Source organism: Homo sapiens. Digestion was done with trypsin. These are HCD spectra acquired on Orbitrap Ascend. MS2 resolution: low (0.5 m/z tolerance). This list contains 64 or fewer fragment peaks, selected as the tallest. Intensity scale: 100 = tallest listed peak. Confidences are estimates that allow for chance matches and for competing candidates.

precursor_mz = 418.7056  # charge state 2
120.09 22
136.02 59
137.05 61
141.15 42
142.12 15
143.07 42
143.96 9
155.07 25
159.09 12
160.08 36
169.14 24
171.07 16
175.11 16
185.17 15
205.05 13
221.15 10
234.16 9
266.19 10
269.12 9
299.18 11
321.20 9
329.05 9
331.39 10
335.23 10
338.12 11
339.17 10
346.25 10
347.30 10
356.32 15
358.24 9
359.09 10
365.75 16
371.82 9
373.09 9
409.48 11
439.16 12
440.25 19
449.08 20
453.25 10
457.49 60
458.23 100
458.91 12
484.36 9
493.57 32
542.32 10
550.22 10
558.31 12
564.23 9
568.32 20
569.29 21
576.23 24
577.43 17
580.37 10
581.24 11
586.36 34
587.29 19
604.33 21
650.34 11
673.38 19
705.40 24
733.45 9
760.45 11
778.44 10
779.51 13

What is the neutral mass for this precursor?
First m/z − 1.00728, then × 2: 835.397 Da.

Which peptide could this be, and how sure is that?
MTFTSNK[Label:13C(6)15N(2)] [firm, 99%]

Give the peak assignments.
120.09 [F immonium] | 137.05 [y1-H2O] | 155.07 [y1] | 205.05 [a2] | 269.12 [y2] | 356.32 [y3] | 440.25 [y4-NH3] | 550.22 [b5-H2O] | 568.32 [b5] | 604.33 [y5] | 705.40 [y6]